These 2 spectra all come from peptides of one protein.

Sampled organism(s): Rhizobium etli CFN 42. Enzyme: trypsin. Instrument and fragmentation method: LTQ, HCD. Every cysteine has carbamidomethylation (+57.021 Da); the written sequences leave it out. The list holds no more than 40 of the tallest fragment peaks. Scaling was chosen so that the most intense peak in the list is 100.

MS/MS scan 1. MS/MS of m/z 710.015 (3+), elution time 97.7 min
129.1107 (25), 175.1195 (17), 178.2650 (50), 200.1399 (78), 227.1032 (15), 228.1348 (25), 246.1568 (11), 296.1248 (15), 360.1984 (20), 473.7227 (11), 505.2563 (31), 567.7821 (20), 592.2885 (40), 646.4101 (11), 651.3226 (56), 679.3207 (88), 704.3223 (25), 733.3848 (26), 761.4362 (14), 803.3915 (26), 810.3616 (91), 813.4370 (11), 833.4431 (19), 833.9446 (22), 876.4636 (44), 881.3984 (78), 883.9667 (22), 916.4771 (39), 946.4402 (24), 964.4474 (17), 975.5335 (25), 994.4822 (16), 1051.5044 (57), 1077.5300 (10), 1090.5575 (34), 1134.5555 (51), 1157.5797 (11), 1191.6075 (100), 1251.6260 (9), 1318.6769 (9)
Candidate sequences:
#1 IHGTNQPESIGLAMSSGCIR - confident, 99%
Fragment annotation: 175.12 (y1), 227.10 (int PE), 473.72 (b9-H2O^2), 505.26 (y4), 567.78 (b11^2), 592.29 (y5), 651.32 (b6), 679.32 (y6), 803.39 (y15^2), 810.36 (y7), 881.40 (y8), 946.44 (b9-H2O), 964.45 (b9), 994.48 (y9), 1051.50 (y10), 1077.53 (b10), 1134.56 (b11), 1251.63 (y12), 1318.68 (b13)

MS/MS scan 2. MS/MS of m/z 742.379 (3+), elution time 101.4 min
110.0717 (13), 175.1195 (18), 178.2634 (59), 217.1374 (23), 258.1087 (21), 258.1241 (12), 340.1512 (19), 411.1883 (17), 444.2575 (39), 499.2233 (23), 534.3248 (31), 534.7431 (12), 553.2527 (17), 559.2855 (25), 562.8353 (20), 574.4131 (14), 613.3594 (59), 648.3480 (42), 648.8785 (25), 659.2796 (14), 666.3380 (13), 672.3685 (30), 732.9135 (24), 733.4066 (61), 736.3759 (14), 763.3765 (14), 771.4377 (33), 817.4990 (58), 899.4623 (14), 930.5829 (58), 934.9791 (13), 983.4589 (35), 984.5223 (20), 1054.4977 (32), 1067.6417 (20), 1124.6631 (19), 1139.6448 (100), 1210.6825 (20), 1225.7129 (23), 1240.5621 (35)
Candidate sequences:
#1 QEVAYESAHAPGTIVIDTPAR - confident, 99%
Fragment annotation: 110.07 (immonium H), 175.12 (y1), 258.11 (b2), 340.15 (b3-NH3), 411.19 (b4-NH3), 444.26 (y4), 499.22 (b9-H2O^2), 534.74 (b10-H2O^2), 559.29 (y5), 672.37 (y6), 736.38 (p-H2O^3), 771.44 (y7), 899.46 (y17^2), 934.98 (y18^2), 984.52 (y19^2), 1139.64 (y11), 1210.68 (y12), 1240.56 (b12)
Further peaks fit a co-eluting peptide: MLGEAGYDPYAAAR (2+, m/z 742.85): 648.35 (y6), 763.38 (y7), 983.46 (y9), 1054.50 (y10)

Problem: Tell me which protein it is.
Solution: Hypothetical conserved protein (RHE_CH01309, Q2KAM2).

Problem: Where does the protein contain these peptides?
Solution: QEVAYESAHAPGTIVIDTPAR (55-75), IHGTNQPESIGLAMSSGCIR (161-180).

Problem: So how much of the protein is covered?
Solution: Coverage = 41/204 residues = 20%.